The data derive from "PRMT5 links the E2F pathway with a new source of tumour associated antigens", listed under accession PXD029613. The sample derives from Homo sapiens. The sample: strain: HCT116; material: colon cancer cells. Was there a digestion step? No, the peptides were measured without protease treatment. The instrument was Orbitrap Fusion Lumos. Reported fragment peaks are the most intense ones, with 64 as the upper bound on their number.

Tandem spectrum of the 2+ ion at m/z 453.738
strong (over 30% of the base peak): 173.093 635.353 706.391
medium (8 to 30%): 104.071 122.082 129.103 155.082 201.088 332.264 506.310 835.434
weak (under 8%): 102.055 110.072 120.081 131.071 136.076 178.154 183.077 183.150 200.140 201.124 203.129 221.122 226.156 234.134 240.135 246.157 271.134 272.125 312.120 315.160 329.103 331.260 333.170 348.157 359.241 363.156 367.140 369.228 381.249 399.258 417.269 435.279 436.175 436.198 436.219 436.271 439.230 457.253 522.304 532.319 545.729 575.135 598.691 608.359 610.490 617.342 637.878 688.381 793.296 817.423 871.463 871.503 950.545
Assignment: AEAEFIRA 99%
PTMs: none
Calculated mass: 905.4607 Da
Bond coverage: 7 of 7
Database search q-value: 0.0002
From protein: Intraflagellar transport protein 172 homolog (IFT172, Q9UG01)
Position in protein: 1161-1168
Precursor neutral mass: 905.461 Da
Residues the ladder does not order: none
Ion assignments:
mz,ion
102.055,imm E
120.081,imm F
173.093,a2
183.077,b2-18
201.088,b2
246.157,y2
272.125,b3
348.157,internal AEF
359.241,y3
506.310,y4
617.342,y5-18
635.353,y5
688.381,y6-18
706.391,y6
817.423,b7
835.434,y7